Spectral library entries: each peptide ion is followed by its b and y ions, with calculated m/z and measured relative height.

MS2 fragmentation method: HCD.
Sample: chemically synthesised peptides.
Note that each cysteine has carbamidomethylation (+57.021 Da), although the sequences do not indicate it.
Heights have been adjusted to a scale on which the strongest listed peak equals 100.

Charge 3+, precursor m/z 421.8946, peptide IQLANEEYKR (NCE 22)
- (175.119 m/z, 2) "y1+"
- (242.150 m/z, 18) "b2+"
- (355.234 m/z, 1) "b3+"
- (419.706 m/z, 8) "y6++"
- (455.225 m/z, 19) "y7++"
- (466.277 m/z, 2) "y3+"
- (511.767 m/z, 100) "y8++"
- (575.796 m/z, 28) "y9++"
- (595.320 m/z, 2) "y4+"
- (724.362 m/z, 2) "y5+"
- (838.405 m/z, 4) "y6+"
- (909.442 m/z, 3) "y7+"

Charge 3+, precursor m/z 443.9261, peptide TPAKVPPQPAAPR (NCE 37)
- (175.119 m/z, 7) "y1+"
- (199.108 m/z, 7) "b2+"
- (256.153 m/z, 10) "y5++"
- (270.145 m/z, 3) "b3+"
- (272.172 m/z, 7) "y2+"
- (297.684 m/z, 9) "b6++"
- (343.209 m/z, 7) "y3+"
- (398.240 m/z, 3) "b4+"
- (414.246 m/z, 18) "y4+"
- (417.235 m/z, 4) "y8++"
- (497.308 m/z, 8) "b5+"
- (511.299 m/z, 100) "y5+"
- (594.361 m/z, 10) "b6+"
- (736.410 m/z, 5) "y7+"
- (833.463 m/z, 7) "y8+"

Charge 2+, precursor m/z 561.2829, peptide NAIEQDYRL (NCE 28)
- (132.102 m/z, 7) "y1+"
- (186.087 m/z, 53) "b2+"
- (288.203 m/z, 6) "y2+"
- (299.171 m/z, 35) "b3+"
- (451.266 m/z, 19) "y3+"
- (468.743 m/z, 6) "y7++"
- (566.293 m/z, 13) "y4+"
- (694.352 m/z, 39) "y5+"
- (823.394 m/z, 100) "y6+"
- (936.479 m/z, 58) "y7+"

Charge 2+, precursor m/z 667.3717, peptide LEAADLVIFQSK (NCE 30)
- (147.113 m/z, 5) "y1+"
- (234.145 m/z, 13) "y2+"
- (243.134 m/z, 100) "b2+"
- (314.171 m/z, 39) "b3+"
- (362.203 m/z, 15) "y3+"
- (385.208 m/z, 5) "b4+"
- (500.235 m/z, 12) "b5+"
- (509.272 m/z, 48) "y4+"
- (613.319 m/z, 6) "b6+"
- (622.356 m/z, 51) "y5+"
- (712.388 m/z, 5) "b7+"
- (721.424 m/z, 39) "y6+"
- (834.508 m/z, 26) "y7+"
- (949.535 m/z, 41) "y8+"
- (1020.572 m/z, 31) "y9+"
- (1091.609 m/z, 90) "y10+"
- (1220.652 m/z, 11) "y11+"

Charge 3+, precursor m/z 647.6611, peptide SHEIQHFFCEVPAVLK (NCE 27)
- (147.113 m/z, 17) "y1+"
- (225.098 m/z, 58) "b2+"
- (260.197 m/z, 24) "y2+"
- (354.141 m/z, 20) "b3+"
- (359.265 m/z, 3) "y3+"
- (366.675 m/z, 52) "b6++"
- (440.209 m/z, 44) "b7++"
- (458.252 m/z, 6) "y8++"
- (467.225 m/z, 3) "b4+"
- (513.743 m/z, 22) "b8++"
- (527.355 m/z, 36) "y5+"
- (531.786 m/z, 3) "y9++"
- (593.759 m/z, 15) "b9++"
- (595.283 m/z, 13) "b5+"
- (605.320 m/z, 7) "y10++"
- (626.424 m/z, 9) "y6+"
- (658.280 m/z, 39) "b10++"
- (673.850 m/z, 20) "y11++"
- (707.814 m/z, 57) "b11++"
- (732.342 m/z, 19) "b6+"
- (737.879 m/z, 7) "y12++"
- (755.466 m/z, 14) "y7+"
- (756.340 m/z, 8) "b12++"
- (791.859 m/z, 29) "b13++"
- (794.421 m/z, 24) "y13++"
- (841.393 m/z, 14) "b14++"
- (858.943 m/z, 100) "y14++"
- (879.411 m/z, 8) "b7+"
- (915.497 m/z, 40) "y8+"
- (1026.479 m/z, 3) "b8+"
- (1062.565 m/z, 48) "y9+"
- (1209.634 m/z, 16) "y10+"
- (1414.621 m/z, 12) "b11+"

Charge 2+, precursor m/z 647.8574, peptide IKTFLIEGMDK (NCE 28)
- (147.113 m/z, 7) "y1+"
- (242.186 m/z, 32) "b2+"
- (262.140 m/z, 2) "y2+"
- (343.234 m/z, 7) "b3+"
- (450.202 m/z, 12) "y4+"
- (579.244 m/z, 10) "y5+"
- (591.315 m/z, 29) "y10++"
- (603.386 m/z, 5) "b5+"
- (692.328 m/z, 15) "y6+"
- (716.471 m/z, 2) "b6+"
- (805.412 m/z, 15) "y7+"
- (952.481 m/z, 24) "y8+"
- (1053.529 m/z, 100) "y9+"

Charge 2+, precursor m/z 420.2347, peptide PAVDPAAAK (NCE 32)
- (147.113 m/z, 18) "y1+"
- (169.097 m/z, 57) "b2+"
- (218.150 m/z, 16) "y2+"
- (268.166 m/z, 8) "b3+"
- (289.187 m/z, 17) "y3+"
- (360.224 m/z, 5) "y4+"
- (383.193 m/z, 30) "b4+"
- (457.277 m/z, 100) "y5+"
- (480.245 m/z, 5) "b5+"
- (551.282 m/z, 7) "b6+"
- (572.304 m/z, 18) "y6+"
- (622.320 m/z, 6) "b7+"
- (671.372 m/z, 28) "y7+"
- (742.409 m/z, 44) "y8+"

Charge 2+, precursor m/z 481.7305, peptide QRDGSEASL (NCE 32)
- (132.102 m/z, 48) "y1+"
- (219.134 m/z, 71) "y2+"
- (272.627 m/z, 1) "b5++"
- (285.167 m/z, 5) "b2+"
- (290.171 m/z, 2) "y3+"
- (337.149 m/z, 11) "b6++"
- (372.667 m/z, 6) "b7++"
- (400.194 m/z, 3) "b3+"
- (416.183 m/z, 3) "b8++"
- (457.215 m/z, 3) "b4+"
- (544.247 m/z, 15) "b5+"
- (673.290 m/z, 100) "b6+"
- (744.327 m/z, 73) "b7+"
- (831.359 m/z, 33) "b8+"
- (834.395 m/z, 1) "y8+"

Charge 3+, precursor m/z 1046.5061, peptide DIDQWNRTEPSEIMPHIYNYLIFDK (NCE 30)
- (147.113 m/z, 45) "y1+"
- (229.118 m/z, 13) "b2+"
- (262.140 m/z, 65) "y2+"
- (409.208 m/z, 100) "y3+"
- (522.292 m/z, 33) "y4+"
- (628.289 m/z, 7) "b10++"
- (663.348 m/z, 35) "y10++"
- (711.874 m/z, 91) "y11++"
- (736.326 m/z, 20) "b12++"
- (792.868 m/z, 9) "b13++"
- (912.483 m/z, 22) "y7+"
- (975.444 m/z, 25) "b16++"
- (990.500 m/z, 7) "y16++"
- (1075.546 m/z, 56) "y8+"
- (1158.517 m/z, 89) "b9+"
- (1170.539 m/z, 25) "b19++"
- (1188.630 m/z, 38) "y9+"
- (1252.071 m/z, 24) "b20++"
- (1308.613 m/z, 11) "b21++"
- (1325.689 m/z, 25) "y10+"
- (1422.742 m/z, 58) "y11+"
- (1471.645 m/z, 38) "b12+"
- (1584.729 m/z, 9) "b13+"
- (1715.769 m/z, 31) "b14+"

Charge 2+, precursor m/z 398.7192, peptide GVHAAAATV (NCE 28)
- (110.071 m/z, 7) "H immonium"
- (118.086 m/z, 85) "y1+"
- (157.097 m/z, 3) "b2+"
- (219.134 m/z, 57) "y2+"
- (254.137 m/z, 1) "b6++"
- (289.656 m/z, 4) "b7++"
- (294.156 m/z, 20) "b3+"
- (340.180 m/z, 9) "b8++"
- (361.208 m/z, 2) "y4+"
- (365.193 m/z, 23) "b4+"
- (436.230 m/z, 31) "b5+"
- (507.267 m/z, 58) "b6+"
- (578.305 m/z, 100) "b7+"
- (679.352 m/z, 46) "b8+"

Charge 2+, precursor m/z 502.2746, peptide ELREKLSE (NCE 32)
- (148.060 m/z, 34) "y1+"
- (235.092 m/z, 100) "y2+"
- (328.690 m/z, 2) "b5++"
- (348.177 m/z, 4) "y3+"
- (385.232 m/z, 28) "b6++"
- (399.235 m/z, 8) "b3+"
- (428.748 m/z, 42) "b7++"
- (437.753 m/z, 54) "y7++"
- (476.271 m/z, 3) "y4+"
- (528.278 m/z, 7) "b4+"
- (605.314 m/z, 4) "y5+"
- (656.373 m/z, 62) "b5+"
- (761.415 m/z, 9) "y6+"
- (769.457 m/z, 55) "b6+"
- (856.489 m/z, 8) "b7+"
- (874.499 m/z, 7) "y7+"